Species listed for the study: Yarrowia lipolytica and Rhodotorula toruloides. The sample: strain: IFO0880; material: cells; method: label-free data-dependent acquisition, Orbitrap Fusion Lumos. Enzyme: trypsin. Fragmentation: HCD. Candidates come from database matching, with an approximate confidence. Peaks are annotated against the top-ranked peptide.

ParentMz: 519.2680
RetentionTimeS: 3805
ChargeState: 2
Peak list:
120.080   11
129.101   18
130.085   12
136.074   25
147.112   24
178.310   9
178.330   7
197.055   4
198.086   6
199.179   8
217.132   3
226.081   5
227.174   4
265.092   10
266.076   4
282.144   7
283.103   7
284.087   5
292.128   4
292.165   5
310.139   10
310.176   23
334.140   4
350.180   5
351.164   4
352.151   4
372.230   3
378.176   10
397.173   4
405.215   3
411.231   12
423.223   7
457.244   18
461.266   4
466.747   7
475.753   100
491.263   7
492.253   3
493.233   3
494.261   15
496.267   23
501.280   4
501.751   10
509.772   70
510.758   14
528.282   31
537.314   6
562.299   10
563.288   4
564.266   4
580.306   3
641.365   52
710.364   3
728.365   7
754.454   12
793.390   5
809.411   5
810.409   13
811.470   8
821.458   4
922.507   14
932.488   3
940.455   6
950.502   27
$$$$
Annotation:
147.112 y1
310.176 y2
457.244 y3
528.282 y4
641.365 y5
754.454 y6
811.470 y7
284.087 b3
397.173 b4
728.365 b7
129.101 y1-H2O
130.085 y1-NH3
292.165 y2-H2O
922.507 y8-H2O
266.076 b3-H2O
493.233 b5-NH3
564.266 b6-NH3
510.758 precursor-NH3²⁺
120.080 F immonium
136.074 Y immonium
Interpretation: N[Ammonia-loss]EGILAFYK 75%
Observed mass: 1036.521 Da